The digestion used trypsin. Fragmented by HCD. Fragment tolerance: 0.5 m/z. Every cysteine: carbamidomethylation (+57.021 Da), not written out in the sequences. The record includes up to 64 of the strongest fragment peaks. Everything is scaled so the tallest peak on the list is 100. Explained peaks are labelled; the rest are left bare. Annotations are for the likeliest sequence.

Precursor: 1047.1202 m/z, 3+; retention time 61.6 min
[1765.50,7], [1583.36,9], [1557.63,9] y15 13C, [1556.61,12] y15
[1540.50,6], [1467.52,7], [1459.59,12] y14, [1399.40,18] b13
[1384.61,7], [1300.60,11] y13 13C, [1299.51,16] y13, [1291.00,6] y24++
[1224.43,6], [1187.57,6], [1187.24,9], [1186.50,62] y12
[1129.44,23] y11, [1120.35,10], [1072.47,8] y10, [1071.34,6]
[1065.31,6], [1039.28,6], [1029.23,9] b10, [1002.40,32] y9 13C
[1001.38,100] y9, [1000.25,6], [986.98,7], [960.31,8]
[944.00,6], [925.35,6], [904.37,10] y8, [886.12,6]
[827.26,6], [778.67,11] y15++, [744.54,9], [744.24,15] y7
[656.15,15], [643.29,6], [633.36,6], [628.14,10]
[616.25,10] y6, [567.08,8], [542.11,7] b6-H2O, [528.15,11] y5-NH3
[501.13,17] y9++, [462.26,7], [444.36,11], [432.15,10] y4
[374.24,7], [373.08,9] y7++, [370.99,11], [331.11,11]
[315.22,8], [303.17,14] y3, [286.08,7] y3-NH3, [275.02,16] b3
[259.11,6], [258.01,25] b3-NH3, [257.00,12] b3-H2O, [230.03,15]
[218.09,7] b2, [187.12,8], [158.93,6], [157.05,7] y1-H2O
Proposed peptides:
- [+43.0058]-SSGVGECGDHPCLPSPCLGGAPCQALEAGR	highly likely, 85%
Mods: carbamylation on the N-terminus; Molecular formula: C125H199N41O46S4; Error: +0.4 ppm; Explained intensity: 65%; Bonds covered: 17 of 29; Measured neutral mass: 3138.339 Da; Stretches of unproven order: S1-S2, V4-E6, C7-H10, P11-L13, P14-S15, A25-L26, A28-R30